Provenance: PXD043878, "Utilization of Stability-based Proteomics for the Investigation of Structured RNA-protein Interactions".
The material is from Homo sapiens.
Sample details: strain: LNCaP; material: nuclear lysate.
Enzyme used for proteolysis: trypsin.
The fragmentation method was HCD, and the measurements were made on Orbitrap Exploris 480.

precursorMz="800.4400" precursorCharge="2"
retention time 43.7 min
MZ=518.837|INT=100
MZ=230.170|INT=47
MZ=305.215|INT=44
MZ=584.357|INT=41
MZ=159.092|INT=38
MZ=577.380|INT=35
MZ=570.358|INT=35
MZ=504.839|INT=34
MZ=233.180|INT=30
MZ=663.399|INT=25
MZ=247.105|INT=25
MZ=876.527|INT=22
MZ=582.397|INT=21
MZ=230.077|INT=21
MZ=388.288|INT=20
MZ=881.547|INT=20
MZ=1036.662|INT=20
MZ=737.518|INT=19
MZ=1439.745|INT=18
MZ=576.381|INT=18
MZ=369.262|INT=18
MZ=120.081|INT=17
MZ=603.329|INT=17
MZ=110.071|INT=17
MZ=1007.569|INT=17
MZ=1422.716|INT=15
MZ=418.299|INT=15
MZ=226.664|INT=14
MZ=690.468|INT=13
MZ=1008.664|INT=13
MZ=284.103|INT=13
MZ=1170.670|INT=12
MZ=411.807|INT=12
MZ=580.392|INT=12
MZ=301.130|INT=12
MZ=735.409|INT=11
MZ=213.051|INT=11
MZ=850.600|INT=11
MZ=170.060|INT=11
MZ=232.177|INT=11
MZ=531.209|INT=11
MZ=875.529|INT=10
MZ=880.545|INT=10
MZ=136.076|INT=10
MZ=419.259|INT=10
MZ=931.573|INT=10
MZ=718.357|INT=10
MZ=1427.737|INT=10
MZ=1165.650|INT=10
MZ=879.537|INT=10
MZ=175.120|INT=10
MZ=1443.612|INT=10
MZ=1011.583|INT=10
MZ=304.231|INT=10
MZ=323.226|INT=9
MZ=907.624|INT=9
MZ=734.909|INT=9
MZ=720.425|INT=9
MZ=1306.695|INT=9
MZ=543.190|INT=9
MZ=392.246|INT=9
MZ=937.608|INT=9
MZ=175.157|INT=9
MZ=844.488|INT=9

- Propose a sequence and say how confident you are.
  [TMTpro]-K[TMTpro]LGEMWNN
Confidence in the match: 98%

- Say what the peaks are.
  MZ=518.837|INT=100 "b4(2+)"
MZ=230.170|INT=47 "unknown"
MZ=305.215|INT=44 "whole tag"
MZ=584.357|INT=41 "b5(2+)"
MZ=159.092|INT=38 "immonium W"
MZ=577.380|INT=35 "unknown"
MZ=570.358|INT=35 "unknown"
MZ=504.839|INT=34 "unknown"
MZ=233.180|INT=30 "unknown"
MZ=663.399|INT=25 "unknown"
MZ=247.105|INT=25 "y2"
MZ=876.527|INT=22 "unknown"
MZ=582.397|INT=21 "unknown"
MZ=230.077|INT=21 "y2-NH3"
MZ=388.288|INT=20 "unknown"
MZ=881.547|INT=20 "unknown"
MZ=1036.662|INT=20 "b4"
MZ=737.518|INT=19 "b1"
MZ=1439.745|INT=18 "unknown"
MZ=576.381|INT=18 "unknown"
MZ=369.262|INT=18 "unknown"
MZ=120.081|INT=17 "unknown"
MZ=603.329|INT=17 "unknown"
MZ=110.071|INT=17 "unknown"
MZ=1007.569|INT=17 "unknown"
MZ=1422.716|INT=15 "unknown"
MZ=418.299|INT=15 "unknown"
MZ=226.664|INT=14 "unknown"
MZ=690.468|INT=13 "unknown"
MZ=1008.664|INT=13 "unknown"
MZ=284.103|INT=13 "unknown"
MZ=1170.670|INT=12 "unknown"
MZ=411.807|INT=12 "unknown"
MZ=580.392|INT=12 "unknown"
MZ=301.130|INT=12 "unknown"
MZ=735.409|INT=11 "unknown"
MZ=213.051|INT=11 "unknown"
MZ=850.600|INT=11 "b2"
MZ=170.060|INT=11 "unknown"
MZ=232.177|INT=11 "unknown"
MZ=531.209|INT=11 "unknown"
MZ=875.529|INT=10 "unknown"
MZ=880.545|INT=10 "unknown"
MZ=136.076|INT=10 "unknown"
MZ=419.259|INT=10 "unknown"
MZ=931.573|INT=10 "unknown"
MZ=718.357|INT=10 "unknown"
MZ=1427.737|INT=10 "unknown"
MZ=1165.650|INT=10 "unknown"
MZ=879.537|INT=10 "unknown"
MZ=175.120|INT=10 "unknown"
MZ=1443.612|INT=10 "unknown"
MZ=1011.583|INT=10 "unknown"
MZ=304.231|INT=10 "unknown"
MZ=323.226|INT=9 "unknown"
MZ=907.624|INT=9 "b3"
MZ=734.909|INT=9 "unknown"
MZ=720.425|INT=9 "unknown"
MZ=1306.695|INT=9 "unknown"
MZ=543.190|INT=9 "unknown"
MZ=392.246|INT=9 "unknown"
MZ=937.608|INT=9 "unknown"
MZ=175.157|INT=9 "unknown"
MZ=844.488|INT=9 "unknown"

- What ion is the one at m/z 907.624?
  The ion b3 gives the peak at m/z 907.624; it corresponds to the first 3 residues (KLG), charge 1+.